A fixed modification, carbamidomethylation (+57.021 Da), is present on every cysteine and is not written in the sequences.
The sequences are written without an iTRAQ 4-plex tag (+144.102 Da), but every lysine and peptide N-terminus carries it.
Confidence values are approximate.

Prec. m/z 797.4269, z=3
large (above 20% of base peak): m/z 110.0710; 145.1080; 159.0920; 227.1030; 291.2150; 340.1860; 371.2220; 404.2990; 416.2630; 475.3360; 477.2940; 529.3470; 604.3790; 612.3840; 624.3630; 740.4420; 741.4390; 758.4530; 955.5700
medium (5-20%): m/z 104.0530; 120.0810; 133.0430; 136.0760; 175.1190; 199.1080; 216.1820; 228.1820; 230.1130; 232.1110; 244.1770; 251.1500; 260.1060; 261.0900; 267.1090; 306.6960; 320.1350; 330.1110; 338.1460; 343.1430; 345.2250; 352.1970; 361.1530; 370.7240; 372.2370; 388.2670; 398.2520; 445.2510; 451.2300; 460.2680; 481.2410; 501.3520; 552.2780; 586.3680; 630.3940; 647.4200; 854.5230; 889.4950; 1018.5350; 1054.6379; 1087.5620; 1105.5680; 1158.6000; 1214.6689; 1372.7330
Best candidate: VTALTQMESACVTIHEALK
Probability: 0.99
Modified residues: only the fixed ones
Precursor error: -0.0 ppm
Bond coverage: 18 of 18
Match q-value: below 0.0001
Source protein: Transmembrane emp24 domain-containing protein 3 (Tmed3, Q78IS1)
Protein's organism: Mus musculus
Neutral mass: 2389.259 Da
Fragment matches: Imm-M at 104.0530 | Imm-H at 110.0710 | Imm-C(cam) at 133.0430 | tag ion at 145.1080 | a1 at 216.1820 | int TQ at 230.1130 | int QM-CO at 232.1110 | b1 at 244.1770 | int IH at 251.1500 | int QM at 260.1060 | int ME at 261.0900 | int HE at 267.1090 | y1 at 291.2150 | int HEA-H2O at 320.1350 | int HEA at 338.1460 | int TQM-H2O at 343.1430 | b2 at 345.2250 | int TIH at 352.1970 | int TQM at 361.1530 | y5^2 at 371.2220 | a3 at 388.2670 | b3-H2O at 398.2520 | y2 at 404.2990 | b3 at 416.2630 | int IHEA at 451.2300 | y3 at 475.3360 | int TIHE at 481.2410 | a4 at 501.3520 | b4 at 529.3470 | y4-H2O at 586.3680 | y4 at 604.3790 | b5-H2O at 612.3840 | b5 at 630.3940 | b6-H2O at 740.4420 | y5 at 741.4390 | b6 at 758.4530 | y6 at 854.5230 | b7 at 889.4950 | y7 at 955.5700 | b8 at 1018.5350 | y8 at 1054.6379 | b9-H2O at 1087.5620 | b9 at 1105.5680 | b10-H2O at 1158.6000 | y9 at 1214.6689 | y11 at 1372.7330

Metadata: The origin of the sample is Mus musculus. Sample conditions: material: sperm; itraq mix: Cmtm4 knockout and wild type. Proteolytic enzyme: trypsin. The spectra were recorded on Q Exactive.